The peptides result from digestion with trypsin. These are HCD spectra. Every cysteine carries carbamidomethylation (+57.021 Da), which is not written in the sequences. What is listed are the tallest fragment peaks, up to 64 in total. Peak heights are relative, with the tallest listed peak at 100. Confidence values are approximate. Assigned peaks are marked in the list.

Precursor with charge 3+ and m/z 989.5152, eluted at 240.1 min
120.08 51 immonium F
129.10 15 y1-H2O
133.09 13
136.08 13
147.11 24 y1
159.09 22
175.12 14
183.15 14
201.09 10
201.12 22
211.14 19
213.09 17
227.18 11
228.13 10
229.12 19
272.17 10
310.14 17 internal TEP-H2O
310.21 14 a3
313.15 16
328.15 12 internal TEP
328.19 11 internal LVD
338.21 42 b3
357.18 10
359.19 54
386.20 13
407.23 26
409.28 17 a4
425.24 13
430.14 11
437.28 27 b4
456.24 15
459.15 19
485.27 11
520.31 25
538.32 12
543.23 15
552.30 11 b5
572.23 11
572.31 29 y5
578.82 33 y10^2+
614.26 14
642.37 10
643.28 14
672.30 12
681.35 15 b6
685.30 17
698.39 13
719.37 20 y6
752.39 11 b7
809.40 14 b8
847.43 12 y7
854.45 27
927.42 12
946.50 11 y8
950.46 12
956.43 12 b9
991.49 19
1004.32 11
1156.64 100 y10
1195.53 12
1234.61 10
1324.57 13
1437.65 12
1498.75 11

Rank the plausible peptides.
[-17.0265]-QILVDEAGM[+15.9949]ATEPETLIPLVQFPQAEK (prob. 90%)